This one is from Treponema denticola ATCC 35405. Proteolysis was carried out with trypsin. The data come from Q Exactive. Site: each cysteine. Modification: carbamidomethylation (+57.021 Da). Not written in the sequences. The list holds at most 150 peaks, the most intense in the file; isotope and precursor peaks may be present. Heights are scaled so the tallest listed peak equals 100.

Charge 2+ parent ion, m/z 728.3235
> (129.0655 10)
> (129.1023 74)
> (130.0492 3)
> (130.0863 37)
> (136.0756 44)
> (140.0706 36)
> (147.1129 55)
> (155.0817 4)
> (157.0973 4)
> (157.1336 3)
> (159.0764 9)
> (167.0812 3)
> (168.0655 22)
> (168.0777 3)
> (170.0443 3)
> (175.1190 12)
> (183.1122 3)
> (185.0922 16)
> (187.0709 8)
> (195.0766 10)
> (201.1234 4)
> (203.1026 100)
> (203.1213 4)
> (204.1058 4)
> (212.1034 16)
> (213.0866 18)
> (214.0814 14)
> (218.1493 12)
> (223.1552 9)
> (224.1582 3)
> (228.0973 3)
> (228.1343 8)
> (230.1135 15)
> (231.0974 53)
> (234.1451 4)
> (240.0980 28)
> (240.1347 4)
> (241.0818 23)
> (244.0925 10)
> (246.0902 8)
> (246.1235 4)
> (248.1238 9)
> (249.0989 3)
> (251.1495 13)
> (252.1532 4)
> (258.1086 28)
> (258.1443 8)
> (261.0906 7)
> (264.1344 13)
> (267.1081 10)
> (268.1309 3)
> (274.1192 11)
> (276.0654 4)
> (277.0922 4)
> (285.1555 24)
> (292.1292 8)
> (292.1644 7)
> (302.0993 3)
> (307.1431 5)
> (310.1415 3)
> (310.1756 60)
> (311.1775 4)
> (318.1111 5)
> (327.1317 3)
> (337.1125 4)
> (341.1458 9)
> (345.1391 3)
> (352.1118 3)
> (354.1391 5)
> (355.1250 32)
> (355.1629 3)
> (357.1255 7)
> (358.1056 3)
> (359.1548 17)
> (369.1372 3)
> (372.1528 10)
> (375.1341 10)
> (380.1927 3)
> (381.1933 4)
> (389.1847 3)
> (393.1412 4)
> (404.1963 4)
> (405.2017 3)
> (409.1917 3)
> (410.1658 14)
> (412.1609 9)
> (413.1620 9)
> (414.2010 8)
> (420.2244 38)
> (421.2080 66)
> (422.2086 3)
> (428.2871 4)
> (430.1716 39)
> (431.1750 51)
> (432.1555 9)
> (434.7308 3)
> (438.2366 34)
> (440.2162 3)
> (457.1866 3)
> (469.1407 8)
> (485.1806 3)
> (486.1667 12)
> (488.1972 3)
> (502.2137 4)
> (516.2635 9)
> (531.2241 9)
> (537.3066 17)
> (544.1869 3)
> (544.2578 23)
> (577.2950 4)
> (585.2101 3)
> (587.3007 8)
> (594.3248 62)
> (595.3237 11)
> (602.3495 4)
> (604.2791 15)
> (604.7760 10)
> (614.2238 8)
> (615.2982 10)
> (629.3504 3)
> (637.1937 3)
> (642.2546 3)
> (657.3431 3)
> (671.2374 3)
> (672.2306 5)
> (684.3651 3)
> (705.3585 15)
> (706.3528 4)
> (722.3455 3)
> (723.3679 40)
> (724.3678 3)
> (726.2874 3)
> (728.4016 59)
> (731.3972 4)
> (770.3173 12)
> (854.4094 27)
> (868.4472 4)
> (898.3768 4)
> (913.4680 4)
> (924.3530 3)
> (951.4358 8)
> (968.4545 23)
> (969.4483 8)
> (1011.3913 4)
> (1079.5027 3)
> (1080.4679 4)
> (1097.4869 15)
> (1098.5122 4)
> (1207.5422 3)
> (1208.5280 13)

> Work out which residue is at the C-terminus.
K, lysine.

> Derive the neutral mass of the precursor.
1454.632 Da, which is the difference m/z − 1.00728 multiplied by 2.

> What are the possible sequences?
#1 TEQENMEGVQYK (prob. 99%)

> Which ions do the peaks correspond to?
203.1026 (a2), 129.1023 (y1-18), 421.2080 (y3-17), 594.3248 (y5), 310.1756 (y2), 147.1129 (y1), 231.0974 (b2), 136.0756 (Y immonium), 723.3679 (y6), 420.2244 (y3-18), 130.0863 (y1-17), 438.2366 (y3), 258.1086 (EQ internal), 240.0980 (EQ-18 internal), 854.4094 (y7), 285.1555 (GVQ internal), 968.4545 (y8), 213.0866 (b2-18), 359.1548 (b3), 537.3066 (y4), 705.3585 (y6-18), 604.2791 (y10-18^2+), 1097.4869 (y9), 230.1135 (EQ-28 internal), 1208.5280 (y10-17), 264.1344 (QY-28 internal), 595.3237 (y5 isotope), 375.1341 (ENM internal), 244.0925 (EN internal), 604.7760 (y10-18^2+ isotope), 372.1528 (QEN internal), 159.0764 (EG-28 internal), 341.1458 (b3-18), 432.1555 (NMEG internal), 246.0902 (NM internal), 414.2010 (EGVQ internal), 187.0709 (EG internal), 228.1343 (VQ internal), 951.4358 (y8-17), 292.1292 (QY internal), 292.1644 (y2-18), 261.0906 (ME internal), 357.1255 (ENM-18 internal), 318.1111 (MEG internal), 354.1391 (QEN-18 internal), 311.1775 (y2 isotope), 1080.4679 (y9-17), 577.2950 (y5-17), 157.0973 (GV internal), 204.1058 (a2 isotope), 1207.5422 (y10-18), 422.2086 (y3-17 isotope), 585.2101 (b5-17), 488.1972 (b4), 724.3678 (y6 isotope)

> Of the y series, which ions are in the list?
y1, y2, y3, y4, y5, y6, y7, y8 and y9.

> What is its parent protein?
Uncharacterized protein (TDE_0501, Q73QE2), residues 341 to 352.